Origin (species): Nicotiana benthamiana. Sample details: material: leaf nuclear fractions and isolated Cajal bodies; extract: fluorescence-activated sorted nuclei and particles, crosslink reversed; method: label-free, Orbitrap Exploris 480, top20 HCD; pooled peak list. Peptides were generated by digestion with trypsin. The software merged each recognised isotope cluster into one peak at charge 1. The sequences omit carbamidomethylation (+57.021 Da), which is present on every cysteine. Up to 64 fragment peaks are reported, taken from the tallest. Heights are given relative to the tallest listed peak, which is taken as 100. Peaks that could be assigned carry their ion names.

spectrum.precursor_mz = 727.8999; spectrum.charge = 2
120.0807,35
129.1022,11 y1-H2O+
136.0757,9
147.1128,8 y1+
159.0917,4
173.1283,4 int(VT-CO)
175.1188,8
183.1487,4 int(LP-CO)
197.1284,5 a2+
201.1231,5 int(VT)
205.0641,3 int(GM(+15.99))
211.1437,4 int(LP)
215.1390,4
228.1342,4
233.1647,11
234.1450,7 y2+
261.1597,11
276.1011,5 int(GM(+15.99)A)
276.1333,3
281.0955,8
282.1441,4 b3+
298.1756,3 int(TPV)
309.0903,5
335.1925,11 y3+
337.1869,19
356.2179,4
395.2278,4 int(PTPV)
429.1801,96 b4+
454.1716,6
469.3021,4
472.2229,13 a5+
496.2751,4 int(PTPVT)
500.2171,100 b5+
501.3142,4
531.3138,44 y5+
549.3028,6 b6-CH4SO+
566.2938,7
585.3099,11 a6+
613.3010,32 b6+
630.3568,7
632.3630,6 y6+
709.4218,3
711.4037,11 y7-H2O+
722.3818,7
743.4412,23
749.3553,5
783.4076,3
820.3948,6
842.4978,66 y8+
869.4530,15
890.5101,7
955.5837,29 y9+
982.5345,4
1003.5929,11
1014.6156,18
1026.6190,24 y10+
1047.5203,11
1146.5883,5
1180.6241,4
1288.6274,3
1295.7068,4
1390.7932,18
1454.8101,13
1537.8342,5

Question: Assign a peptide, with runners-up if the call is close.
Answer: (-17.03)-QIGM(+15.99)ALLPTPVTSK (secure)

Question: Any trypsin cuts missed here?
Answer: Count: 0.

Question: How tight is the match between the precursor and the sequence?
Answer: Calculation gives m/z 727.8998, hence an error of +0.1 ppm.